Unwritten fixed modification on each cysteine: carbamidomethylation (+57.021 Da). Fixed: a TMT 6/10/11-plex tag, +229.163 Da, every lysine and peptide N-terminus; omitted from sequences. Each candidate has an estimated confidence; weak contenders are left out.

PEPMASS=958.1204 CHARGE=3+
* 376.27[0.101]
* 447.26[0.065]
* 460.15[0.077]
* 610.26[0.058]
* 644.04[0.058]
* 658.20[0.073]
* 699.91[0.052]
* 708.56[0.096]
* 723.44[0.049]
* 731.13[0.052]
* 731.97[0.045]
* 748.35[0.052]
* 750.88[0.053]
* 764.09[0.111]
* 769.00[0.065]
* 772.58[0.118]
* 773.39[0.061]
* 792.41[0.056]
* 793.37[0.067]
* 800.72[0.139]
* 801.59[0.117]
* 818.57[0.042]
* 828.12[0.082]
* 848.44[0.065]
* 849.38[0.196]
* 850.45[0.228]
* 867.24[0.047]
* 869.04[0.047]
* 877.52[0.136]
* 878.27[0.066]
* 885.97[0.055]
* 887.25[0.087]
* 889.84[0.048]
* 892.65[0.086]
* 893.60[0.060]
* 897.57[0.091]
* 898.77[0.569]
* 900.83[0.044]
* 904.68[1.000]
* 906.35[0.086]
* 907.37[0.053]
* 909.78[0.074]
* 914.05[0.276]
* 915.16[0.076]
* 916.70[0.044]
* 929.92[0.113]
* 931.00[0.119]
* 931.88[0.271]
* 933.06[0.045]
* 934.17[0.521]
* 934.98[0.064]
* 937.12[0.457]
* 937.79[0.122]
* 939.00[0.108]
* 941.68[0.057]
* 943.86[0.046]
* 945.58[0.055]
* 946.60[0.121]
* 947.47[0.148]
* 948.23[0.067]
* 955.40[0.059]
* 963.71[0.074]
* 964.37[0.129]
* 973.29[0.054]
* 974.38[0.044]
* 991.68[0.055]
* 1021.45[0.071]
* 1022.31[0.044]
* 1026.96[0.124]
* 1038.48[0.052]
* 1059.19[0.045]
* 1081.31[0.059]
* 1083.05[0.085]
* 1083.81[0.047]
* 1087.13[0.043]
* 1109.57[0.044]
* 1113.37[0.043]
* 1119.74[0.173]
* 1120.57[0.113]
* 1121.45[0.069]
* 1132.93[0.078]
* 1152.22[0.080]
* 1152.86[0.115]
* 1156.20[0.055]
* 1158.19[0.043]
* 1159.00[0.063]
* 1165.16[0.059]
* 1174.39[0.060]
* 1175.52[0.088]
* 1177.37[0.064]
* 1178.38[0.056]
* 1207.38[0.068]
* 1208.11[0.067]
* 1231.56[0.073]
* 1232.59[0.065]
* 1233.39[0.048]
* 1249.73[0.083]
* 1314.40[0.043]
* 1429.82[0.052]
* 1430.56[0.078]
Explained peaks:
376.27 → y1
447.26 → y2
610.26 → y3
723.44 → y4
947.47 → y6
1175.52 → y8
848.44 → y13++
460.15 → b2
793.37 → b5
1021.45 → b7
1177.37 → b9
708.56 → b11++
772.58 → b12++
800.72 → b13++
906.35 → b15++
1231.56 → y10-H3PO4
828.12 → y14-H3PO4++
1158.19 → y20-H3PO4++
1083.05 → b19-H3PO4++
849.38 → b14++ or y6-H3PO4
1022.31 → b7 isotope
1178.38 → b9 isotope
1232.59 → y10-H3PO4 isotope
Proposed peptides:
1) DDGM(ox)EEVVGHTQGPLDGS(ph)LYAK [almost certain]
Chemical formula: C114[13C]8H193N28[15N]2O45PS | Theoretical neutral mass: 2871.3404 Da | Mass error: -0.3 ppm | Organism: Homo sapiens | Residues the ladder does not order: D1-D2, G3-E5, E6-V7, V8-G9, H10-T11, G17-S18

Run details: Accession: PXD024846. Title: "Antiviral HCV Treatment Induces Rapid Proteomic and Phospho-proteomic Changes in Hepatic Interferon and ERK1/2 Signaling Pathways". Species of origin: Homo sapiens. Which instrument? Orbitrap Fusion. The fragment scans are low resolution (about ±0.5 m/z).